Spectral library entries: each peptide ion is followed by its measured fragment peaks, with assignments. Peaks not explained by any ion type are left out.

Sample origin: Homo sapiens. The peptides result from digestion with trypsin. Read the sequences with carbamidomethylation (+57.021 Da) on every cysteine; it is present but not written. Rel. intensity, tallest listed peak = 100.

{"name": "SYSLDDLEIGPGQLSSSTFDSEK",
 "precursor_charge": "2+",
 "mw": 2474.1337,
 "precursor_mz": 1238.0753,
 "x": [363.190,433.204,478.207,566.248,726.333,813.364,900.389,905.396,923.395,987.438,1018.455,1075.492,1100.504,1382.645,1439.669],
 "intensity": [27,19,16,14,19,20,12,22,58,16,26,18,15,42,100],
 "annotation": ["y3","b4-H2O","y4","b5","y6","y7","y8","b8-H2O","b8","y9","b9-H2O","b10-H2O","y10","y13","y14"]}
Certainty: 99%